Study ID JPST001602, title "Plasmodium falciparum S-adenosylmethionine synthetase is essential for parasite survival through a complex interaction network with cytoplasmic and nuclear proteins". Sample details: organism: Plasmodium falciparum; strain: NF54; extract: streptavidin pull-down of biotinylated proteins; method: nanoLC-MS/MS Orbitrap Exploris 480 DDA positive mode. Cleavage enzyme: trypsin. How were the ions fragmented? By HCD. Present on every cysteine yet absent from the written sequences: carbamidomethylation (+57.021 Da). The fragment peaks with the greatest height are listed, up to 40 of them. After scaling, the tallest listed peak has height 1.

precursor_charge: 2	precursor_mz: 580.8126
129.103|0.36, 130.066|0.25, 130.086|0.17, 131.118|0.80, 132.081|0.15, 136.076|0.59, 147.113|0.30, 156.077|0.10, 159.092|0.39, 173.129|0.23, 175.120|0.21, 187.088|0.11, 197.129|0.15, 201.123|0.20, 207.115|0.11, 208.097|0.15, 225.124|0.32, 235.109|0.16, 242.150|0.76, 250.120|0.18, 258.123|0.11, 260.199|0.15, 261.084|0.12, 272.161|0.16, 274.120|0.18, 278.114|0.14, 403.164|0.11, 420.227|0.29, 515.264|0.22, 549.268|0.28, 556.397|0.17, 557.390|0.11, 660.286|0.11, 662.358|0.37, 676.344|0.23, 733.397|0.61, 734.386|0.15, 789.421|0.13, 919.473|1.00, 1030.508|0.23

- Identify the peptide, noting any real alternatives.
  #1 LQWALECLK (0.99)

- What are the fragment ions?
  919.47 y7; 242.15 b2; 733.40 y6; 159.09 imm W; 662.36 y5; 129.10 y1-18; 225.12 b2-17; 147.11 y1; 420.23 y3; 549.27 y4; 1030.51 y8-17; 515.26 y8-18^2; 130.09 y1-17; 260.20 y2; 403.16 internal-LEC; 258.12 internal-WA

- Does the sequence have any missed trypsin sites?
  No site was missed.

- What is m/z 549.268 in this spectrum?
  The peak at m/z 549.268 belongs to y4, i.e. the last 4 residues (ECLK), charge 1+.